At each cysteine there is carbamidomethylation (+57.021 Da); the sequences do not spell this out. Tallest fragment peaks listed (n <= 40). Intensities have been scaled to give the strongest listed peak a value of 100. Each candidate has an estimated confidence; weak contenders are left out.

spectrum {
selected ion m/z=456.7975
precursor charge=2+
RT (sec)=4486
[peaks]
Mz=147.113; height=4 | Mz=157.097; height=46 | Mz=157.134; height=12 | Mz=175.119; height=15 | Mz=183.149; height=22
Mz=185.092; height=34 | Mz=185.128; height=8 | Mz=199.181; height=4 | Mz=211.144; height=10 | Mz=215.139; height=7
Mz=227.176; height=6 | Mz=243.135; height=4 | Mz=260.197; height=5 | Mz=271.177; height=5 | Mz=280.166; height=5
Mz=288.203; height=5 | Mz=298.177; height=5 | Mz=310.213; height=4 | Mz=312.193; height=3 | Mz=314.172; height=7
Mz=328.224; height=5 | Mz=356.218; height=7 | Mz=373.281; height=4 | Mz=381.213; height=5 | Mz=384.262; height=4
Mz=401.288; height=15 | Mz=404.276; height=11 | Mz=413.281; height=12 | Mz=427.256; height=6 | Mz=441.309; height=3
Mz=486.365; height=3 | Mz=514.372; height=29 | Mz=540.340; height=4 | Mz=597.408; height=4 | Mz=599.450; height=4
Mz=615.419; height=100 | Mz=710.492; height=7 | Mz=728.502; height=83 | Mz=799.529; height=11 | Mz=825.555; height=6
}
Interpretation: SPLTLLLR
Confidence: high
Also possible: none in contention
Elemental formula: C42H77N11O11
Share of listed intensity explained: 85%
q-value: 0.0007
Residues the ladder does not order: none
Ions assigned: 175.119 -> y1 | 288.203 -> y2 | 401.288 -> y3 | 514.372 -> y4 | 615.419 -> y5 | 728.502 -> y6 | 825.555 -> y7 | 413.281 -> y7^2 | 185.092 -> b2 | 298.177 -> b3 | 271.177 -> y2-NH3 | 384.262 -> y3-NH3 | 597.408 -> y5-H2O | 710.492 -> y6-H2O | 404.276 -> y7-H2O^2 | 280.166 -> b3-H2O | 381.213 -> b4-H2O | 157.097 -> a2 | 183.149 -> int(PL-CO) | 199.181 -> int(LL-CO) | 211.144 -> int(PL) | 215.139 -> int(LT) | 227.176 -> int(LL) | 310.213 -> int(LTL-H2O) | 312.193 -> int(PLT) | 328.224 -> int(LTL) | 441.309 -> int(LTLL)

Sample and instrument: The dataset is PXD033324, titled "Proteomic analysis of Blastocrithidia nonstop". Recorded for this sample: organism: Blastocrithidia nonstop; strain: p57; material: cells; extract: tryptic peptides (FASP). The digesting enzyme was trypsin. Acquired on LTQ Orbitrap Elite with HCD.